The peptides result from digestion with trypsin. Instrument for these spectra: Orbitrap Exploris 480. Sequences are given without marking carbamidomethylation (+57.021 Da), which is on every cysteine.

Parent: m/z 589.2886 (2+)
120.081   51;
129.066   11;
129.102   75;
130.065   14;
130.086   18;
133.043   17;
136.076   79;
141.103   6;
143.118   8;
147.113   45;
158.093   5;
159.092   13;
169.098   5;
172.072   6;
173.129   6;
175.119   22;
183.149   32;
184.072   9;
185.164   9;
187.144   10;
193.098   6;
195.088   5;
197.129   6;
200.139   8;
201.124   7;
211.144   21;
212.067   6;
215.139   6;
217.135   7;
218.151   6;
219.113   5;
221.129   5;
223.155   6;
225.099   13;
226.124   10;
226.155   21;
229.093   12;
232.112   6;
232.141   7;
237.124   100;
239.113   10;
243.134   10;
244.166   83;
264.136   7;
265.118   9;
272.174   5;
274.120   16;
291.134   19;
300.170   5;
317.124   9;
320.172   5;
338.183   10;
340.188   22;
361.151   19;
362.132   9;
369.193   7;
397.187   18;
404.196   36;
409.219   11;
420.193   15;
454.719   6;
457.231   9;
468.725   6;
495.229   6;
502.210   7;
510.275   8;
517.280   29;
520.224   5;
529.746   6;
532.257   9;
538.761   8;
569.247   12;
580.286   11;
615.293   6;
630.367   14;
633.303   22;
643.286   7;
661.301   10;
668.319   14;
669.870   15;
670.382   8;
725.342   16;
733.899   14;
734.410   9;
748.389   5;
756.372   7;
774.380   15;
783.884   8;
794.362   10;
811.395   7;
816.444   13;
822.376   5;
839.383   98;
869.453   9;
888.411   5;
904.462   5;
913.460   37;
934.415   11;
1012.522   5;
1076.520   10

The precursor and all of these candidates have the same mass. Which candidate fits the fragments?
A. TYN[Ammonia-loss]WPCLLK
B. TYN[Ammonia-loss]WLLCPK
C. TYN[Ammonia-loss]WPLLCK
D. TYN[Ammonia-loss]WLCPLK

B, peptide TYN[Ammonia-loss]WLLCPK. Matched b and y fragment ions: 9 for A, 15 for B, 9 for C and 11 for D.

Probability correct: 0.90
Peak identities:
- y1-H2O, 129.102
- y1-NH3, 130.086
- imm(C(cam)), 133.043
- imm(Y), 136.076
- y1, 147.113
- imm(W), 159.092
- y2-H2O, 226.155
- a2, 237.124
- y2, 244.166
- b2, 265.118
- b3, 362.132
- internal N[Ammonia-loss]WL, 397.187
- y3, 404.196
- y7++, 457.231
- internal N[Ammonia-loss]WLL, 510.275
- y4, 517.280
- y8++, 538.761
- parent-H2O++, 580.286
- y5, 630.367
- a5, 633.303
- b5-H2O, 643.286
- b5, 661.301
- b6-H2O, 756.372
- b6, 774.380
- y6, 816.444
- y7, 913.460
- b7, 934.415
- y8, 1076.520